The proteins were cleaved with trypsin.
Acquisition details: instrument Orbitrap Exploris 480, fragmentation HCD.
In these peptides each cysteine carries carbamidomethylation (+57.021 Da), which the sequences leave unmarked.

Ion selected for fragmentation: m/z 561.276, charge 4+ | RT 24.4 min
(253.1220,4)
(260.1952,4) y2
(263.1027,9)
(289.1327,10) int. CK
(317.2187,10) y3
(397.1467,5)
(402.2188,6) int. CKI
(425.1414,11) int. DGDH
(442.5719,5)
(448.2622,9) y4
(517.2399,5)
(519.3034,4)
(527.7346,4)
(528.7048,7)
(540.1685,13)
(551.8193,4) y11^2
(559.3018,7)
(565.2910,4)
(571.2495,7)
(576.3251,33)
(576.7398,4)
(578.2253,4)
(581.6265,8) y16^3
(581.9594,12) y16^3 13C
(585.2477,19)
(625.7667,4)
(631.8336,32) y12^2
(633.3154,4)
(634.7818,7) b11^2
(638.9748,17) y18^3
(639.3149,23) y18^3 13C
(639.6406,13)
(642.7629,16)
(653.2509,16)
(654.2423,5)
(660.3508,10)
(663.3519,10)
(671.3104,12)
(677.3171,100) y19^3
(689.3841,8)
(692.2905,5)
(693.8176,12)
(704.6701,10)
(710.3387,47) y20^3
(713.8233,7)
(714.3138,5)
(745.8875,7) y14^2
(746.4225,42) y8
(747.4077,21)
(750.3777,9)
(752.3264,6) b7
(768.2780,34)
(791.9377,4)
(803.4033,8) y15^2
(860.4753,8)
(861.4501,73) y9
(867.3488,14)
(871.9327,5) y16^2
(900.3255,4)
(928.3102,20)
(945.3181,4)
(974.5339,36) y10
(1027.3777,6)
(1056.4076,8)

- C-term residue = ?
  K (lysine).

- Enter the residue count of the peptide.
  The peptide has 21 residues.

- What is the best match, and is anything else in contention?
  LVDGDHDIDCKIDGIGAMGLK, probability 99%

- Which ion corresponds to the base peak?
  m/z 677.3171 corresponds to y19^3, i.e. the last 19 residues (DGDHDIDCKIDGIGAMGLK), charge 3+.

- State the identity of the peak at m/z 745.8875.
  That's y14^2 at m/z 745.8875, in other words the last 14 residues (IDCKIDGIGAMGLK), charge 2+.